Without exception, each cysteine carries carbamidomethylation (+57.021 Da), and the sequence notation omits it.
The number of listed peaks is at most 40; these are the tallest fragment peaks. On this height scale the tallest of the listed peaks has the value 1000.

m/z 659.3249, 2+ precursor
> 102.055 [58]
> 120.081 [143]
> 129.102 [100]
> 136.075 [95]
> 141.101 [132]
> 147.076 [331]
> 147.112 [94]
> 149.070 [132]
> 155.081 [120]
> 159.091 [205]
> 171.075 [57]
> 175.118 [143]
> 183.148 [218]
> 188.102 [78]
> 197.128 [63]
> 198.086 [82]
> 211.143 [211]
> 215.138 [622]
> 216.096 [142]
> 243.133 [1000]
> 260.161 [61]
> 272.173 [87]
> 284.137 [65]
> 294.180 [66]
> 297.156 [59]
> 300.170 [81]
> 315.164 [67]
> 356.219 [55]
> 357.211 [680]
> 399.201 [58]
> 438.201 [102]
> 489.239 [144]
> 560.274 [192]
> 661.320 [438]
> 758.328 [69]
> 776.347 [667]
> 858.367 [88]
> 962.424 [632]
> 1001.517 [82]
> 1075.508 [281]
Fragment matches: {"y1 +R": 175.12, "y4 +GQE": 489.24, "y5 +A": 560.27, "y6 +T": 661.32, "y7 +D": 776.35, "y8 +W": 962.42, "y9 +L": 1075.51, "b2 +IQ[Deamidated]": 243.13, "b3 +L": 356.22, "a2": 215.14, "int LW-CO": 272.17, "int LW": 300.17, "immonium E": 102.06, "immonium W": 159.09}
Leading candidate: IQ[Deamidated]LWDTAGQER (fairly confident) / LQ[Deamidated]LWDTAGQER (doubtful) / LQ[Deamidated]IWDTAGQER (doubtful)
Mass alone cannot separate the I and L versions.
Formula: C57H88N16O20; Calculated monoisotopic mass: 1316.6361 Da; Mass error: -0.6 ppm; Intensity explained: 58%; Bond coverage: 7 of 10

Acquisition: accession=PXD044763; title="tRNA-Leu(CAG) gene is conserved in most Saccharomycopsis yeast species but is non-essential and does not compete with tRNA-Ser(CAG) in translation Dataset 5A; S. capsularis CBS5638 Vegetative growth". Derived from Saccharomycopsis capsularis. Proteins were digested with trypsin. The mass spectrometer was Q Exactive. Fragment m/z values are singly charged equivalents where a charge could be assigned, and as recorded otherwise.